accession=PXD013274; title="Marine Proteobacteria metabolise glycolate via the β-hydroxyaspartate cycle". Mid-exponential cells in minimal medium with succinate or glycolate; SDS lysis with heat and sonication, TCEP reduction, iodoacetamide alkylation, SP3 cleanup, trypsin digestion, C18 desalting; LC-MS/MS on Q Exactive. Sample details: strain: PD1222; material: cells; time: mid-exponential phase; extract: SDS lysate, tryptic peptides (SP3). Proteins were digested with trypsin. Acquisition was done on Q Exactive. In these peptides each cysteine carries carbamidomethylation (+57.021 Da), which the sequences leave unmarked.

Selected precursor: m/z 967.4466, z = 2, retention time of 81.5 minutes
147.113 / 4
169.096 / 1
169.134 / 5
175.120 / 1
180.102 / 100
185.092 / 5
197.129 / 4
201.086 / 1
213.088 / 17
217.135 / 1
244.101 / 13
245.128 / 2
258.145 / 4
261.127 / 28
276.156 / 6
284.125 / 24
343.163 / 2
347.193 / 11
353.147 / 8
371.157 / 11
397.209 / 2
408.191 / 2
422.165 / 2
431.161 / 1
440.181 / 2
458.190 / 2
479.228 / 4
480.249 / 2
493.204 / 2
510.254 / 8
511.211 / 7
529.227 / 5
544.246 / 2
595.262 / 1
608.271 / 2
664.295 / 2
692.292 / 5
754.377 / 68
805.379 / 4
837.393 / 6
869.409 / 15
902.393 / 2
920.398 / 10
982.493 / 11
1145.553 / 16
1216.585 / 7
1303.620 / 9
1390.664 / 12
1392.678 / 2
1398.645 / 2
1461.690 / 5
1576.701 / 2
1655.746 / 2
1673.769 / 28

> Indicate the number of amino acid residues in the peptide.
A total of 17 residues.

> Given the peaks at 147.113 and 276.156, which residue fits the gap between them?
Observed 129.043, residue mass 129.043, matched to glutamate (E).

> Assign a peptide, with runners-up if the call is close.
  LM[Oxidation]PDASSAYIDPFYAEK 0.99

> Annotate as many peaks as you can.
147.113 [y(1)] | 185.092 [int PD-28] | 197.129 [b(2)-64] | 201.086 [int AE] | 213.088 [int PD] | 217.135 [int PF-28] | 245.128 [int PF] | 258.145 [y(2)-18] | 261.127 [b(2)] | 276.156 [y(2)] | 284.125 [int PDA] | 347.193 [y(3)] | 371.157 [int PDAS] | 408.191 [int PFY] | 431.161 [int M[Oxidation]PDA] | 458.190 [int PDASS] | 479.228 [int PFYA] | 480.249 [b(5)-64] | 510.254 [y(4)] | 529.227 [int PDASSA] | 544.246 [b(5)] | 608.271 [int PFYAE] | 754.377 [y(6)] | 837.393 [y(15)^2] | 869.409 [y(7)] | 902.393 [y(16)-17^2] | 982.493 [y(8)] | 1145.553 [y(9)] | 1216.585 [y(10)] | 1303.620 [y(11)] | 1390.664 [y(12)] | 1461.690 [y(13)] | 1576.701 [y(14)] | 1655.746 [y(15)-18] | 1673.769 [y(15)]

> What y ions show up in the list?
y1, y2, y3, y4, y6, y7, y8, y9, y10, y11, y12, y13, y14 and y15.

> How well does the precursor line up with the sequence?
The m/z should be 967.4480 in theory, so the error is -1.5 ppm.